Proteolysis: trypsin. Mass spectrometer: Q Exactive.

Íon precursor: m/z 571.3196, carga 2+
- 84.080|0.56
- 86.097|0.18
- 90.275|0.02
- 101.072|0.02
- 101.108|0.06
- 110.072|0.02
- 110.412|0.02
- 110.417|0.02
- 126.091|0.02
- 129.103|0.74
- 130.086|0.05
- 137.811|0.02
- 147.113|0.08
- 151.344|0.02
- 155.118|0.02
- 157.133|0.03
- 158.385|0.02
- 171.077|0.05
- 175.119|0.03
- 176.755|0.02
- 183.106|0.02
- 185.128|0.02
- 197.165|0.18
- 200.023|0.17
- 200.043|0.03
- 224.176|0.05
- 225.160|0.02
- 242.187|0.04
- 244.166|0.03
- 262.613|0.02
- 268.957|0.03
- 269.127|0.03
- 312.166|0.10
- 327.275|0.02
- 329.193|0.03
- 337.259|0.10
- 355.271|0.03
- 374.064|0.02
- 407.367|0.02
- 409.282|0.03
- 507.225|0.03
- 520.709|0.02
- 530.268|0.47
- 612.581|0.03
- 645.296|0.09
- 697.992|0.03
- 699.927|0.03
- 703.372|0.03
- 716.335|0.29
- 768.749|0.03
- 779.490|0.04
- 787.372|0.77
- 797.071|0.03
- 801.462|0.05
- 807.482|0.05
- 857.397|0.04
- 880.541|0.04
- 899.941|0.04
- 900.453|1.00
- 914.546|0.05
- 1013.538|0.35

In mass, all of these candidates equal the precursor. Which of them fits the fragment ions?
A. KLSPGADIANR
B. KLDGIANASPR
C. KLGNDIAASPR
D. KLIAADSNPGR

Answer: D

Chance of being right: 0.99
Labelled peaks: 84.08 immonium K-17; 86.10 immonium L/I; 101.11 a1; 157.13 internal IA-28; 175.12 y1; 185.13 internal IA; 224.18 b2-18; 225.16 b2-17; 242.19 b2; 269.13 internal NPG; 312.17 y3-17; 327.28 a3; 329.19 y3; 337.26 b3-18; 355.27 b3; 409.28 b4-17; 530.27 y5; 645.30 y6; 716.34 y7; 787.37 y8; 900.45 y9; 1013.54 y10